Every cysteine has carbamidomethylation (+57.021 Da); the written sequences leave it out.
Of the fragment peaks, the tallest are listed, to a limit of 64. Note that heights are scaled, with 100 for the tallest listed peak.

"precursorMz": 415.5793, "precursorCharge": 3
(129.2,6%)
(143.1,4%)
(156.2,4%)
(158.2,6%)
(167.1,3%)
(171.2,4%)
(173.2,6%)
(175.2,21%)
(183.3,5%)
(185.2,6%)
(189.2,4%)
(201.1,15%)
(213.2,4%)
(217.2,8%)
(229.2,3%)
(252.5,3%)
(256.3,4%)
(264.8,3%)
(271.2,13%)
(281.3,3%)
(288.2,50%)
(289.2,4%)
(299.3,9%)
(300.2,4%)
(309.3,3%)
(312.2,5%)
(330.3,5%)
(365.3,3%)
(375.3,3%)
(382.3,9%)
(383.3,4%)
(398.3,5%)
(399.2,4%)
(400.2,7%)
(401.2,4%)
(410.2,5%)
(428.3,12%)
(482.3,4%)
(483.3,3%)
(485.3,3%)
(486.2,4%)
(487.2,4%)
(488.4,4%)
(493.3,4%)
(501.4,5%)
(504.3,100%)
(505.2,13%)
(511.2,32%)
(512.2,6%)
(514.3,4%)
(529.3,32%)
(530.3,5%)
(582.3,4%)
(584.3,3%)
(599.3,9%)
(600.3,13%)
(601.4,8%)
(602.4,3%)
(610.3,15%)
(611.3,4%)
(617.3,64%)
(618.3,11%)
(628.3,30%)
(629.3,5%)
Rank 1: KGIETVLSELR (near certain, 99%)
Formula: C54H97N15O18
Monoisotopic mass: 1243.7136 Da
Precursor mass error: +2.0 ppm
Explained intensity: 67%
Bonds covered: 7 of 10
Measured neutral mass: 1243.716 Da
Assigned peaks:
175.2,y1+
271.2,a3+
288.2,y2+
299.3,b3+
428.3,b4+
486.2,y4-H2O+
504.3,y4+
505.2,y4+ M+1
511.2,b5-H2O+
512.2,b5-H2O+ M+1
529.3,b5+
599.3,y5-H2O+
600.3,y5-NH3+ or a6+
610.3,b6-H2O+
617.3,y5+
618.3,y5+ M+1
628.3,b6+
629.3,b6+ M+1

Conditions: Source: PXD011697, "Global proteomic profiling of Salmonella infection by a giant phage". The sample was prepared from Salmonella phage SPN3US. Sample details: material: cells; medium: M9CA medium with glucose. Protein digestion was performed with trypsin. The mass spectrometer was Orbitrap Fusion Lumos. The fragment scans are low resolution (about ±0.5 m/z).